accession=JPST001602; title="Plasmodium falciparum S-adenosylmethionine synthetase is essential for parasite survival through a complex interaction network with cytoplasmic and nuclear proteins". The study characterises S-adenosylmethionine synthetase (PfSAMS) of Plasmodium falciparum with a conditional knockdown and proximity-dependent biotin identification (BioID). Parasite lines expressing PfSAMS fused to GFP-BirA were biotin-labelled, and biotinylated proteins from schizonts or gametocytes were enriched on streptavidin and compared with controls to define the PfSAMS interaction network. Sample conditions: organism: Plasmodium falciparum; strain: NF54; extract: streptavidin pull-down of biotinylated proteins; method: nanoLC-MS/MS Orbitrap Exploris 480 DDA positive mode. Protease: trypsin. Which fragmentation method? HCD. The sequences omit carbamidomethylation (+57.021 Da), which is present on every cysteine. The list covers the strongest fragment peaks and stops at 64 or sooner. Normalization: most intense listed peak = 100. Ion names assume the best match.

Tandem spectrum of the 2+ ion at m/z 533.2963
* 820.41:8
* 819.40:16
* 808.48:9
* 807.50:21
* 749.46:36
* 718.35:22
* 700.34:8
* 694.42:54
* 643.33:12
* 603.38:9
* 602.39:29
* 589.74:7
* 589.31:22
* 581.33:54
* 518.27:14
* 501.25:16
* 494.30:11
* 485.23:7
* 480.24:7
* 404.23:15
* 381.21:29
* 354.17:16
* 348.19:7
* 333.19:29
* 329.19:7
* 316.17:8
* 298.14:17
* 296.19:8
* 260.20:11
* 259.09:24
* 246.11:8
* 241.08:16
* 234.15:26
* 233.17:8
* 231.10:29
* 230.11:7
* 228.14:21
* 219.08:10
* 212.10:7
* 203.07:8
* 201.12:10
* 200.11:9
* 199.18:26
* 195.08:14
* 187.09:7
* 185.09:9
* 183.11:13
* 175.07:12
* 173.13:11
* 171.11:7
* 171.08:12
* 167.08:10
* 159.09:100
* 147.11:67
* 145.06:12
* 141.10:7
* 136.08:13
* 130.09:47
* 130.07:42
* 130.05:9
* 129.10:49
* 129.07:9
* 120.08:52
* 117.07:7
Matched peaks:
| m/z | ion |
|---|---|
| 147.11 | y1 +K |
| 234.15 | y2 +S |
| 381.21 | y3 +F |
| 494.30 | y4 +L |
| 581.33 | y5 +S |
| 694.42 | y6 +L |
| 807.50 | y7 +I |
| 259.09 | b2 +EE |
| 129.10 | y1-H2O |
| 130.09 | y1-NH3 |
| 241.08 | b2-H2O |
| 354.17 | b3-H2O |
| 231.10 | a2 |
| 348.19 | int SLF |
| 120.08 | imm. F |
Proposed sequence: EEILSLFSK
Match confidence: very strong
PTMs: none | Monoisotopic mass: 1064.5754 Da | Share of listed intensity explained: 41% | Bond coverage: 7 of 8 | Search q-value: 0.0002 | Neutral mass: 1064.578 Da